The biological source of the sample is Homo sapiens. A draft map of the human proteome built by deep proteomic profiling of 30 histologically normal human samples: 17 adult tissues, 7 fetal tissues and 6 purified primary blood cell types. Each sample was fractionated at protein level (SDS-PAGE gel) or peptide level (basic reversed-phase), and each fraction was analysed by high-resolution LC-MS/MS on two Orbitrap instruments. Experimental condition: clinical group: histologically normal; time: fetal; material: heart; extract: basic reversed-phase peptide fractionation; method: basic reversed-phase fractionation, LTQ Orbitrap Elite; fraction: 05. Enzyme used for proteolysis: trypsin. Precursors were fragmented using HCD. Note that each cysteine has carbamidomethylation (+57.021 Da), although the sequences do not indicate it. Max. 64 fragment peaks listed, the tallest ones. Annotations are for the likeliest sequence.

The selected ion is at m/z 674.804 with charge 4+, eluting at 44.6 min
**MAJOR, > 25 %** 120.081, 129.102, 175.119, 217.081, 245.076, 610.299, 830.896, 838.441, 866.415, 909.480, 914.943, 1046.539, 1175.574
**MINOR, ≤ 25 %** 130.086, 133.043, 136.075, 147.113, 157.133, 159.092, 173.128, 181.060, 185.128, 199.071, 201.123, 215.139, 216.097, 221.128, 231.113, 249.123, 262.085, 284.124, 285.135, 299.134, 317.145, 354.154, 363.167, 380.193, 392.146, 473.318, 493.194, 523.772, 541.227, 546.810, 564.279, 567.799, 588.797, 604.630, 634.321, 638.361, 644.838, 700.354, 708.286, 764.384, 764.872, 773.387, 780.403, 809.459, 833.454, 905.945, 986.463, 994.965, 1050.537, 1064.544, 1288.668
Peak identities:
175.119 → y1
473.318 → y4
838.441 → y7
909.480 → y8
1046.539 → y9
523.772 → y9^2
1175.574 → y10
1288.668 → y11
644.838 → y11^2
773.387 → y13^2
830.896 → y14^2
866.415 → y15^2
914.943 → y16^2
610.299 → y16^3
994.965 → y17^2
245.076 → b2
392.146 → b3
493.194 → b4
708.286 → b6
700.354 → y12-H2O^2
764.384 → y13-H2O^2
764.872 → y13-NH3^2
905.945 → y16-H2O^2
217.081 → a2
216.097 → int. TN
221.128 → int. FT-CO
231.113 → int. FT-H2O
249.123 → int. FT
262.085 → int. TC
284.124 → int. PAD
299.134 → int. TNT-H2O
317.145 → int. TNT
363.167 → int. FTN
380.193 → int. IEH
541.227 → int. PADQE
120.081 → Imm-F
133.043 → Imm-C(cam)
136.075 → Imm-Y
Peptide: DEFTNTCPADQEIEHAYSDVAKR (near certain)
Molecular formula: C113H170N32O43S
Calculated monoisotopic mass: 2695.1820 Da
Share of listed intensity explained: 74%
Backbone bonds with an ion: 15 of 22
Residues whose order the peaks leave open: D1-E2, N5-T6, Q11-E12, Y17-D19, V20-K22